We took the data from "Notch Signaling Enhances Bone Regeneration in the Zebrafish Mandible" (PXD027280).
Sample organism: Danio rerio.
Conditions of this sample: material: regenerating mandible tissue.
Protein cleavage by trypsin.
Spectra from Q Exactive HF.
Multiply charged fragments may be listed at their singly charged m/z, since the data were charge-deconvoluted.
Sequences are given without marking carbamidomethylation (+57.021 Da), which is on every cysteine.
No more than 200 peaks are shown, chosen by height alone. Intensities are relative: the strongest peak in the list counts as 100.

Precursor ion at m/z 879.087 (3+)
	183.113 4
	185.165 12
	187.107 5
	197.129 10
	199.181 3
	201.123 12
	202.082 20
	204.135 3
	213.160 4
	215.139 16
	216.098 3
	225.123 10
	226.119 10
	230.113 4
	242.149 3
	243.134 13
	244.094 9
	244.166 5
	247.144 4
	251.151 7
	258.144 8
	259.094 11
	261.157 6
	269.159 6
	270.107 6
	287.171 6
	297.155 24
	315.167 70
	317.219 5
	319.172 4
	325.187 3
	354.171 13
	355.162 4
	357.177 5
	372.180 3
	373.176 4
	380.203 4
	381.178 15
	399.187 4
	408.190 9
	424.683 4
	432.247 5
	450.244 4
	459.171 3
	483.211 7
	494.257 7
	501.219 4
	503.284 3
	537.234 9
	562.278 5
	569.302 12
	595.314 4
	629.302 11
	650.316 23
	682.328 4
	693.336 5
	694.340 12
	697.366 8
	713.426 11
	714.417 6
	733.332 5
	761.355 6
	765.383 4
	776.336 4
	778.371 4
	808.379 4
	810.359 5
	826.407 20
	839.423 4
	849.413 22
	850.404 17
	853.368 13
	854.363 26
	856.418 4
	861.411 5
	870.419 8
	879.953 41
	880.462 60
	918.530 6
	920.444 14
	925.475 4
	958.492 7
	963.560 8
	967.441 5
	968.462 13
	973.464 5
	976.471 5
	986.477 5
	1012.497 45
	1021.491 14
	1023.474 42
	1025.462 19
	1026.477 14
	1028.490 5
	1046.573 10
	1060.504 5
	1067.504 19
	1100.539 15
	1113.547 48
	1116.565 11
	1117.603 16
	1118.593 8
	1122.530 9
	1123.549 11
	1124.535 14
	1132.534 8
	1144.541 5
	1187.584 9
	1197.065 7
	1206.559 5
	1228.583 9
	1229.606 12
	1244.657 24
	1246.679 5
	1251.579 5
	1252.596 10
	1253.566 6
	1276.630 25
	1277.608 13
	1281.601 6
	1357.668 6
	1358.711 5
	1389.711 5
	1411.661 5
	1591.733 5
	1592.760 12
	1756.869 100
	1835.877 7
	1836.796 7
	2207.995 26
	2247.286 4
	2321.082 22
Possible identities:
1. NSILGTDVDESDLYTSVEQHDGLK	confident, 99%
Matched intensity: 26%
Bonds covered: 15 of 23
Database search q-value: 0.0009
Source protein: AIG1-type G domain-containing protein (LOC101882729, A0A8M2BG68)
Measured neutral mass: 2634.239 Da
Order taken from the database: N1-S2, G5-T6, D7-E10, S11-D12, G22-K24
Labelled peaks:
* 315.167 = b(3)
* 1113.547 = y(10)
* 1012.497 = y(9)
* 2207.995 = y(20)
* 1276.630 = y(11)
* 297.155 = b(3)-H2O
* 2321.082 = y(21)
* 826.407 = y(7)
* 202.082 = b(2)
* 1025.462 = y(18)^2
* 569.302 = y(5)
* 1252.596 = y(23)-NH3^2
* 697.366 = y(6)
* 287.171 = a(3)
* 357.177 = internal VEQ
* 1591.733 = y(14)
* 432.247 = y(4)
* 1389.711 = y(12)
* 317.219 = y(3)
* 925.475 = y(8)
* 459.171 = internal DVDE